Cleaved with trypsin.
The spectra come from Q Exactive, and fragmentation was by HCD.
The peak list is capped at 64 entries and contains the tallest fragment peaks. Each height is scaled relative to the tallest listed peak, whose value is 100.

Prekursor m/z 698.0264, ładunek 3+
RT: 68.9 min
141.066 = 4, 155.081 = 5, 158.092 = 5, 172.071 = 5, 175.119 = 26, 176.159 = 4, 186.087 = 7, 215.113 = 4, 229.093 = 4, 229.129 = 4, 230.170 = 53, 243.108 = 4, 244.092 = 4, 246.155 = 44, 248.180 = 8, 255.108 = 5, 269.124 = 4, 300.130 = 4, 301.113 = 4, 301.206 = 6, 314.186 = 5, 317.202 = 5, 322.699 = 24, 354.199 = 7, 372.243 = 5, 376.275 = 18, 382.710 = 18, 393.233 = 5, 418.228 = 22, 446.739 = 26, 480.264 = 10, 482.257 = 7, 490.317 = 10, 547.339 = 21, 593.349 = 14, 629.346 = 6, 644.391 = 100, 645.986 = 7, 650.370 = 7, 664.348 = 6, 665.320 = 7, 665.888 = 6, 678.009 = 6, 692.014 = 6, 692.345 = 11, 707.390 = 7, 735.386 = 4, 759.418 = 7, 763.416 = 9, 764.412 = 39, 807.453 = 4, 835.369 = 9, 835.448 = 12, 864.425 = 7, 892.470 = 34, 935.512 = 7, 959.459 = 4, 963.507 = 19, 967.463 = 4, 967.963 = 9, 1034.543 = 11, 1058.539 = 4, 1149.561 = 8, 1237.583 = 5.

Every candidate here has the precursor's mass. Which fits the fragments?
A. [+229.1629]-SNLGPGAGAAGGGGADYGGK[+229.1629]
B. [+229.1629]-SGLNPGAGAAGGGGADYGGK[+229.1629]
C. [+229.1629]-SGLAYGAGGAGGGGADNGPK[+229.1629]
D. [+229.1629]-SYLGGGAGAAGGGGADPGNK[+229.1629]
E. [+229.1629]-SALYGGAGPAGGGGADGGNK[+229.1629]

Answer: D
Matches among the b and y ions: 3 for A, 3 for B, 8 for C, 17 for D and 4 for E.

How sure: fairly confident, 90%
Marked peaks: 376.275 [y1]; 490.317 [y2]; 547.339 [y3]; 644.391 [y4]; 322.699 [y4^2+]; 759.418 [y5]; 1058.539 [y10]; 317.202 [b1]; 480.264 [b2]; 593.349 [b3]; 650.370 [b4]; 707.390 [b5]; 764.412 [b6]; 835.448 [b7]; 892.470 [b8]; 963.507 [b9]; 1034.543 [b10]; 314.186 [y4-17^2+]; 807.453 [a7]; 935.512 [a9]; 155.081 [int(PG)]; 172.071 [int(GN)]; 186.087 [int(GGA)]; 229.093 [int(GGGG)]; 243.108 [int(GGGA)]; 244.092 [int(GAD)]; 269.124 [int(PGN)]; 301.113 [int(GGAD)]; 230.170 [intact tag]
Another precursor seems to contribute: [+229.1629]-AAYEAELGDAR (2+), giving 175.119 [y1]; 246.155 [y2]; 372.243 [b2]; 664.348 [b4]; 735.386 [b5]; 864.425 [b6]; 1149.561 [b9]